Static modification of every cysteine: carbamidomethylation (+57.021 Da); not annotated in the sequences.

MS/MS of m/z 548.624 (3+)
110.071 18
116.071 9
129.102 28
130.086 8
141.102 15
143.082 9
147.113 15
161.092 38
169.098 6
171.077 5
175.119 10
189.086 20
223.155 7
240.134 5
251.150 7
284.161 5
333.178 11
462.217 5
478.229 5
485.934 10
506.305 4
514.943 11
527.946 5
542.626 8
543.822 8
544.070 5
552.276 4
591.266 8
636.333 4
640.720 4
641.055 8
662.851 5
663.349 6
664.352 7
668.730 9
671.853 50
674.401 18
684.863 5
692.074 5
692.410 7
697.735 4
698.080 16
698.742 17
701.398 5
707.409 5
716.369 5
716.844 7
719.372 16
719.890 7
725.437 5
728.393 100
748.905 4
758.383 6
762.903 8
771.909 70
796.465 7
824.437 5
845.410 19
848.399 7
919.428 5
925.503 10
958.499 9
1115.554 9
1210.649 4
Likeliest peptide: TSLARPVAEKEEGEK (prob. 0.99)
Molecular formula: C69H118N20O26 | Theoretical neutral mass: 1642.8526 Da | Explained intensity: 62% | Precursor neutral mass: 1642.850 Da | Order not shown by the fragments: P6-V7
Interpreted peaks:
110.071 18 unassigned
116.071 9 unassigned
129.102 28 y1-18
130.086 8 y1-17
141.102 15 unassigned
143.082 9 unassigned
147.113 15 y1
161.092 38 a2
169.098 6 unassigned
171.077 5 b2-18
175.119 10 unassigned
189.086 20 b2
223.155 7 unassigned
240.134 5 unassigned
251.150 7 unassigned
284.161 5 b3-18
333.178 11 y3
462.217 5 y4
478.229 5 unassigned
485.934 10 y13^3
506.305 4 unassigned
514.943 11 y14^3
527.946 5 unassigned
542.626 8 prec-18^3
543.822 8 unassigned
544.070 5 unassigned
552.276 4 unassigned
591.266 8 y5
636.333 4 y11^2
640.720 4 unassigned
641.055 8 unassigned
662.851 5 y12-18^2
663.349 6 y12-17^2
664.352 7 unassigned
668.730 9 unassigned
671.853 50 y12^2
674.401 18 unassigned
684.863 5 b13^2
692.074 5 unassigned
692.410 7 unassigned
697.735 4 unassigned
698.080 16 unassigned
698.742 17 unassigned
701.398 5 unassigned
707.409 5 b7-18
716.369 5 unassigned
716.844 7 unassigned
719.372 16 unassigned
719.890 7 y13-17^2
725.437 5 b7
728.393 100 y13^2
748.905 4 unassigned
758.383 6 unassigned
762.903 8 y14-18^2
771.909 70 y14^2
796.465 7 b8
824.437 5 unassigned
845.410 19 unassigned
848.399 7 y7
919.428 5 y8
925.503 10 b9
958.499 9 unassigned
1115.554 9 y10
1210.649 4 unassigned

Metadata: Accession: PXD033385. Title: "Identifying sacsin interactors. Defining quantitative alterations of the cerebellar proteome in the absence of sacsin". The study's record names Homo sapiens and Mus musculus. Sample details: strain: C57BL/6; material: cerebellum; genotype: wild type; extract: whole tissue lysate (8 M urea); method: Orbitrap Exploris 480. Digestion enzyme: trypsin. For these spectra the fragmentation method was HCD.